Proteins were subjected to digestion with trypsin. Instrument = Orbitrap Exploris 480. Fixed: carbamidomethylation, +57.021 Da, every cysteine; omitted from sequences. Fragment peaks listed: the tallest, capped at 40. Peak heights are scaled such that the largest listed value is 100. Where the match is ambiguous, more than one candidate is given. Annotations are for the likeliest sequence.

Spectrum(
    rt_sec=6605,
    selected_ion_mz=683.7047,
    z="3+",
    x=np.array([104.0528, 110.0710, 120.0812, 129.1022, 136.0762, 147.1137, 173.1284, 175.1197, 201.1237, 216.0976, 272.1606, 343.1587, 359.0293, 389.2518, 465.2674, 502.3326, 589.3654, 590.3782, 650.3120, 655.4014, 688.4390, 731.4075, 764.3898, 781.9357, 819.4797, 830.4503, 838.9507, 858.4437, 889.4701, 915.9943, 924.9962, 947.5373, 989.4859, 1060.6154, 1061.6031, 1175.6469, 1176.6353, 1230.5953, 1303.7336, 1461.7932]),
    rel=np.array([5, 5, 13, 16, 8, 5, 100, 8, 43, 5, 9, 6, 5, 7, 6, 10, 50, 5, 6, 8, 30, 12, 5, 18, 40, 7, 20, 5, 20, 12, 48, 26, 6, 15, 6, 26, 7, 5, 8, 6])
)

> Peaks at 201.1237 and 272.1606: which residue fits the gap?
The gap equals 71.0369 and corresponds to alanine (A), which has a residue mass of 71.0371.

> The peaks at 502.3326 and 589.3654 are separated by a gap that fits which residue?
A residue mass of 87.0320, that of serine (S), matches the observed gap of 87.0328.

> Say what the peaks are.
| m/z | ion |
|---|---|
| 173.13 | a2+ |
| 589.37 | y5+ |
| 925.00 | y17++ |
| 201.12 | b2+ |
| 819.48 | y7+ |
| 688.44 | y6+ |
| 1175.65 | y10+ |
| 947.54 | y8+ |
| 838.95 | y15++ |
| 889.47 | y16++ |
| 781.94 | y14++ |
| 1060.62 | y9+ |
| 731.41 | y13++ |
| 915.99 | y17-H2O++ |
| 502.33 | y4+ |
| 272.16 | b3+ |
| 1303.73 | y11+ |
| 175.12 | y1+ |
| 389.25 | y3+ |
| 830.45 | y15-NH3++ |
| 989.49 | b10+ |
| 1461.79 | y13+ |
| 465.27 | y8-H2O++ |
| 216.10 | int(TN) |
| 104.05 | Imm-M |

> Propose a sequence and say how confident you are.
SIATNTGTKDLQMVSLTLR
Confidence: 99%

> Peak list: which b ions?
b2, b3 and b10.

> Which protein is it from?
Prohibitin-1 (PHB1, P40961), residues 77 to 95.